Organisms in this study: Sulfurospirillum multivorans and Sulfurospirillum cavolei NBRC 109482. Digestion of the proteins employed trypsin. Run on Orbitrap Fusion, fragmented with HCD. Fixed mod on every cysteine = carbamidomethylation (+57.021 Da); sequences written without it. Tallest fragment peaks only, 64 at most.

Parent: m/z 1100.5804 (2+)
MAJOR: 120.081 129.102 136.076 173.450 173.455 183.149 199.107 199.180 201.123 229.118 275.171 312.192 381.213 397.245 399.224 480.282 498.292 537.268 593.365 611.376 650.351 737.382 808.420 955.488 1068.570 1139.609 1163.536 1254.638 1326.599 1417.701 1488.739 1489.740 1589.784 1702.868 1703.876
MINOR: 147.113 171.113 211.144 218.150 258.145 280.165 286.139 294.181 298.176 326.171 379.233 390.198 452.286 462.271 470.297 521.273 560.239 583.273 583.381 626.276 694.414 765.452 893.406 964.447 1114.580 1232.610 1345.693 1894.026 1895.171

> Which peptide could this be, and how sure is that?
1. TPLSVITAYDALFASLFDQK | 99%

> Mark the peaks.
120.08 is imm F; 129.10 is y1-H2O; 136.08 is imm Y; 147.11 is y1; 171.11 is a2; 183.15 is internal PL-CO; 199.11 is b2; 201.12 is internal LS; 211.14 is internal PL; 258.15 is y2-NH3; 275.17 is y2; 280.17 is internal PLS-H2O; 294.18 is b3-H2O; 298.18 is internal PLS; 312.19 is b3; 381.21 is b4-H2O; 390.20 is y3; 397.25 is internal PLSV; 399.22 is b4; 470.30 is a5; 480.28 is b5-H2O; 498.29 is b5; 537.27 is y4; 583.38 is a6; 593.37 is b6-H2O; 611.38 is b6; 650.35 is y5; 694.41 is b7-H2O; 737.38 is y6; 765.45 is b8-H2O; 808.42 is y7; 955.49 is y8; 1068.57 is y9; 1114.58 is b11-H2O; 1139.61 is y10; 1254.64 is y11; 1417.70 is y12; 1488.74 is y13; 1489.74 is y13 isotope; 1589.78 is y14; 1702.87 is y15; 1703.88 is y15 isotope